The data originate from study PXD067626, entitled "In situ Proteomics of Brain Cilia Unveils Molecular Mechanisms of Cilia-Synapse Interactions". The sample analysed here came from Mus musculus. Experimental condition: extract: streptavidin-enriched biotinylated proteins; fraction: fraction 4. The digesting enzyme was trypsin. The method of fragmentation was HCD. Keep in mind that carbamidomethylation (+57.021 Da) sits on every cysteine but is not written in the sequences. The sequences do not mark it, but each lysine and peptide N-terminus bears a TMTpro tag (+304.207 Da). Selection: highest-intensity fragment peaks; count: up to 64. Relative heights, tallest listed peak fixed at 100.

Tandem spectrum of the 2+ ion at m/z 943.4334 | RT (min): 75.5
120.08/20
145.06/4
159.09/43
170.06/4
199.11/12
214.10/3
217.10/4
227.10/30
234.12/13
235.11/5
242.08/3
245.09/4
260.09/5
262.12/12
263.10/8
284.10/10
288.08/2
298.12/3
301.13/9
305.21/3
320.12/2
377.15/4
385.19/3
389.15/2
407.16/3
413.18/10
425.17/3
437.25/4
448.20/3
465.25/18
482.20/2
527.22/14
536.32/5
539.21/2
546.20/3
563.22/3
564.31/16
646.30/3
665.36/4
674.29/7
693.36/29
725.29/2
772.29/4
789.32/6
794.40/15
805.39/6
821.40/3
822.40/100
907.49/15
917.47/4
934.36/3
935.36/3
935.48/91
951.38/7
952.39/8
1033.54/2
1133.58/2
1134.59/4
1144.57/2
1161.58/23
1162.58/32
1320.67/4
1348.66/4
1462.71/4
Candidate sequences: {"CVEELPEWNFDGS": "99%"}
Mods: only the fixed ones | Chemical formula: C77[13C]7H121N17[15N]2O28S | Calculated monoisotopic mass: 1884.8525 Da | Explained intensity: 88% | Observed mass: 1884.852 Da | Termini: one end was not made by the enzyme
Matched peaks:
425.17	y4
539.21	y5
725.29	y6
951.38	y8
465.25	b1
564.31	b2
693.36	b3
822.40	b4
935.48	b5
1161.58	b7
145.06	y2-H2O
260.09	y3-H2O
407.16	y4-H2O
934.36	y8-NH3
917.47	b5-H2O
437.25	a1
536.32	a2
665.36	a3
794.40	a4
907.49	a5
1133.58	a7
199.11	internal-PE-CO
227.10	internal-PE
234.12	internal-NF-CO
235.11	internal-FD-CO
262.12	internal-NF
263.10	internal-FD
301.13	internal-WN
320.12	internal-FDG
377.15	internal-NFD
413.18	internal-PEW
448.20	internal-WNF
527.22	internal-PEWN
563.22	internal-WNFD
674.29	internal-PEWNF
789.32	internal-PEWNFD
120.08	imm. F
159.09	imm. W
305.21	tag ion
952.39	y8 isotope
1162.58	b7 isotope